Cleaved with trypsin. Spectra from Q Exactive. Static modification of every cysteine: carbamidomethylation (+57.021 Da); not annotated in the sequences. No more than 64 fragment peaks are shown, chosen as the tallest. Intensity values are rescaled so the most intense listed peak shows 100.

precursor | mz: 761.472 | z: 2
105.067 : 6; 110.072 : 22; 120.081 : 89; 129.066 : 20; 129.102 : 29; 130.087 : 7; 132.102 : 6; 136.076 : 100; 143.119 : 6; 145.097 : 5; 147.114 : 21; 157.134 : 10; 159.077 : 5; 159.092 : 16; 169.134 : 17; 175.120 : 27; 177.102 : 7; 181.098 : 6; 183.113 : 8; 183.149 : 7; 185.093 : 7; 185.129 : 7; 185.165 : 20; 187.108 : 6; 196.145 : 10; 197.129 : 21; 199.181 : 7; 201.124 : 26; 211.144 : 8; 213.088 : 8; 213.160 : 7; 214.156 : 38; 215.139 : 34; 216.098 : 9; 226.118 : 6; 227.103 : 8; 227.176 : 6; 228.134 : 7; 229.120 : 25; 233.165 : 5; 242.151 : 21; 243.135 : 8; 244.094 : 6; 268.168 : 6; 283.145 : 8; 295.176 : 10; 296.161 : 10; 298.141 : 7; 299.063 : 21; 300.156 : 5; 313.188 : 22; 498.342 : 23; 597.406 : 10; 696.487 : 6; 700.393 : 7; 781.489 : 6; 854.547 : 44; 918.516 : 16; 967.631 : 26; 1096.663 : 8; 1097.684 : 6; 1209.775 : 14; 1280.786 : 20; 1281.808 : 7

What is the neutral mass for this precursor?
Mass (neutral) 1520.929 Da, computed as (m/z − 1.00728) × 2.

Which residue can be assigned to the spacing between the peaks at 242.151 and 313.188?
Gap: 71.037 | Match: alanine (A) | Residue mass: 71.037

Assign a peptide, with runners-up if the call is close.
QIALELGTVVPIIR
Chance of being right: 0.99
Next best: none found

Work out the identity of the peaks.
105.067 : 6 none; 110.072 : 22 none; 120.081 : 89 none; 129.066 : 20 none; 129.102 : 29 none; 130.087 : 7 none; 132.102 : 6 none; 136.076 : 100 none; 143.119 : 6 none; 145.097 : 5 none; 147.114 : 21 none; 157.134 : 10 none; 159.077 : 5 none; 159.092 : 16 none; 169.134 : 17 none; 175.120 : 27 y_1; 177.102 : 7 none; 181.098 : 6 none; 183.113 : 8 none; 183.149 : 7 none; 185.093 : 7 none; 185.129 : 7 none; 185.165 : 20 none; 187.108 : 6 none; 196.145 : 10 none; 197.129 : 21 none; 199.181 : 7 none; 201.124 : 26 none; 211.144 : 8 none; 213.088 : 8 none; 213.160 : 7 none; 214.156 : 38 a_2; 215.139 : 34 none; 216.098 : 9 none; 226.118 : 6 none; 227.103 : 8 none; 227.176 : 6 none; 228.134 : 7 none; 229.120 : 25 none; 233.165 : 5 none; 242.151 : 21 b_2; 243.135 : 8 none; 244.094 : 6 none; 268.168 : 6 none; 283.145 : 8 none; 295.176 : 10 b_3-H2O; 296.161 : 10 b_3-NH3; 298.141 : 7 none; 299.063 : 21 none; 300.156 : 5 internal-ELG; 313.188 : 22 b_3; 498.342 : 23 y_4; 597.406 : 10 y_5; 696.487 : 6 y_6; 700.393 : 7 none; 781.489 : 6 none; 854.547 : 44 y_8; 918.516 : 16 none; 967.631 : 26 y_9; 1096.663 : 8 y_10; 1097.684 : 6 none; 1209.775 : 14 y_11; 1280.786 : 20 y_12; 1281.808 : 7 none

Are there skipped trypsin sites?
It has none.

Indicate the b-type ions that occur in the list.
b2 and b3.

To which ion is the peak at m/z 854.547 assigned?
m/z 854.547 is due to y_8, that is, the last 8 residues (GTVVPIIR), charge 1+.

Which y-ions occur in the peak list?
y1, y4, y5, y6, y8, y9, y10, y11 and y12.